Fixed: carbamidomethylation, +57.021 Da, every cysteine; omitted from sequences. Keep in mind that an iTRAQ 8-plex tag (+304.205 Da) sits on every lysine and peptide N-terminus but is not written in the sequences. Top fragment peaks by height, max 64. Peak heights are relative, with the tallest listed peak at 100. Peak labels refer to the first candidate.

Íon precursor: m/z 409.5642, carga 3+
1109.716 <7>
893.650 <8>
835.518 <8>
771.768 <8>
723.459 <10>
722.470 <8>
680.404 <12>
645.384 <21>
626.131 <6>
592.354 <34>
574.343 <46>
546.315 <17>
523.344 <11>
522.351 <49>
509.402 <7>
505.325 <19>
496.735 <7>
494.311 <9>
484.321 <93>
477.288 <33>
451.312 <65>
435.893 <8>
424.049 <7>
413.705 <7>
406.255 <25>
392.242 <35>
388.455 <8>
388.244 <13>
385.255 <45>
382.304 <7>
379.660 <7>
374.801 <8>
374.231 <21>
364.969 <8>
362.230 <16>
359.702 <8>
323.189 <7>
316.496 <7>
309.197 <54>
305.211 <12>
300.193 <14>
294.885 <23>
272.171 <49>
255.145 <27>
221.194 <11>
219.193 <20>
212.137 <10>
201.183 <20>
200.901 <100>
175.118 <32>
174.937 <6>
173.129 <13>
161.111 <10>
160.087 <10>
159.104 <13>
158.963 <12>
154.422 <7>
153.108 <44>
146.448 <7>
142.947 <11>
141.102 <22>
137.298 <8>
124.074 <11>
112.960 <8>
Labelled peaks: 175.118 y1 | 272.171 y2 | 392.242 b1 | 505.325 b2 | 592.354 b3 | 255.145 y2-NH3 | 574.343 b3-H2O | 305.211 cleaved tag
Peptide: SLSP[Oxidation]P[Oxidation]HPR, probability 98%
Modified residues: oxidation on P4 and oxidation on P5
Calculated mass: 1225.6722 Da
Explained intensity: 20%
Residues the ladder does not order: P4-H6

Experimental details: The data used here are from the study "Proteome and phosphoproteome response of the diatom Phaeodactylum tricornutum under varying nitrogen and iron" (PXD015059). The biological source of the sample is Phaeodactylum tricornutum. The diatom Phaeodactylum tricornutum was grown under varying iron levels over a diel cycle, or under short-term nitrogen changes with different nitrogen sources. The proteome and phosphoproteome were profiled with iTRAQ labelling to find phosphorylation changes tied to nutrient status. Recorded for this sample: material: cells; fraction: fraction 2. Instrument: LTQ Orbitrap Velos.